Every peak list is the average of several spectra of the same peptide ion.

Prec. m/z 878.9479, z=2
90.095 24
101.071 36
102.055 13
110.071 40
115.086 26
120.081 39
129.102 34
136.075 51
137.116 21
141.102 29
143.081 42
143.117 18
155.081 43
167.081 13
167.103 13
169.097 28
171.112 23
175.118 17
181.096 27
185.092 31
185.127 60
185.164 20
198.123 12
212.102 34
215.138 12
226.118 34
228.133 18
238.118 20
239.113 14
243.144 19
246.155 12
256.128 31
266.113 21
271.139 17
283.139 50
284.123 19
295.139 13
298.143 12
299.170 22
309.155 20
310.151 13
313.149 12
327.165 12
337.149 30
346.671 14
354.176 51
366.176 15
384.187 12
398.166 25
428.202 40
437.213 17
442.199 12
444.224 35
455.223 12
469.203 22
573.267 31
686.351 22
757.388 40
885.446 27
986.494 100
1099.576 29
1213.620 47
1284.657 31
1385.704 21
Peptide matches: {"AAGATTANITQAIEQMR[+10.0083]": "99%"}
Chemical formula: C65[13C]6H123N19[15N]4O26S | Theoretical neutral mass: 1755.8813 Da | Backbone bonds with an ion: 13 of 16 | Source protein: Chaperone protein ClpB (clpB, P63284) | Position in protein: 128-144
Marked peaks: 101.071 -> imm. Q; 102.055 -> imm. E; 115.086 -> a2; 143.081 -> b2; 185.127 -> y1; 243.144 -> a4; 271.139 -> b4; 299.170 -> int(ANI); 354.176 -> b5-H2O; 444.224 -> y3; 455.223 -> b6-H2O; 573.267 -> y4; 686.351 -> y5; 757.388 -> y6; 885.446 -> y7; 986.494 -> y8; 1099.576 -> y9; 1213.620 -> y10; 1284.657 -> y11; 1385.704 -> y12

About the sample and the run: Sample from Escherichia coli. Fragmentation was done with HCD.